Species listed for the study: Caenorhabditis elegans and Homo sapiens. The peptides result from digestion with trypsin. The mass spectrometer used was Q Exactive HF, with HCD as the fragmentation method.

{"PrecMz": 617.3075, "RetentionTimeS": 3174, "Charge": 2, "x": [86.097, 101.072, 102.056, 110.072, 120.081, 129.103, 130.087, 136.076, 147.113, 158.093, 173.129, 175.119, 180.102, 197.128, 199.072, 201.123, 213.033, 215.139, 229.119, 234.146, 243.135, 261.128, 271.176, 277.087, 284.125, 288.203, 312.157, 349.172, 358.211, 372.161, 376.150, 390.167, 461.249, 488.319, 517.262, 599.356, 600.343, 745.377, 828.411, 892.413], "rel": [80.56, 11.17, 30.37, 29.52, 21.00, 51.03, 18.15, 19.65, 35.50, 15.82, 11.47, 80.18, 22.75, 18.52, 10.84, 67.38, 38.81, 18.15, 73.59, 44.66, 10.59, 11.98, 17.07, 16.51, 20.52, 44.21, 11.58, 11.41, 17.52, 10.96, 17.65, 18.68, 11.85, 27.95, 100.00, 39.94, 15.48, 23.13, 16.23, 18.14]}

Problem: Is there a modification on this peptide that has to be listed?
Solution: Yep: oxidation on M4.

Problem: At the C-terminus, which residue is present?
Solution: Lysine (K)

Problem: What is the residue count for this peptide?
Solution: Peptide length = 11 residues.

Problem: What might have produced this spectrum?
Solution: VEIM[Oxidation]EVPADSK, firm, 99%

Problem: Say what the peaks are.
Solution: 517.262 -> y(5); 86.097 -> immonium L/I; 229.119 -> b(2); 201.123 -> a(2); 129.103 -> y(1)-H2O; 234.146 -> y(2); 147.113 -> y(1); 102.056 -> immonium E; 745.377 -> y(7); 284.125 -> internal PAD; 390.167 -> internal EIM[Oxidation]; 197.128 -> internal VP; 130.087 -> y(1)-NH3; 215.139 -> internal EI-CO; 892.413 -> y(8); 277.087 -> internal M[Oxidation]E; 828.411 -> y(8)-CH4SO; 261.128 -> internal IM[Oxidation]; 349.172 -> y(3); 372.161 -> internal EIM[Oxidation]-H2O; 243.135 -> internal EI

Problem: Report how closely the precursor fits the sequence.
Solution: Calc. m/z 617.3052, error +3.7 ppm.

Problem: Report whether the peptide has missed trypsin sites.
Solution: None present.

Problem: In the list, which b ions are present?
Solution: b2.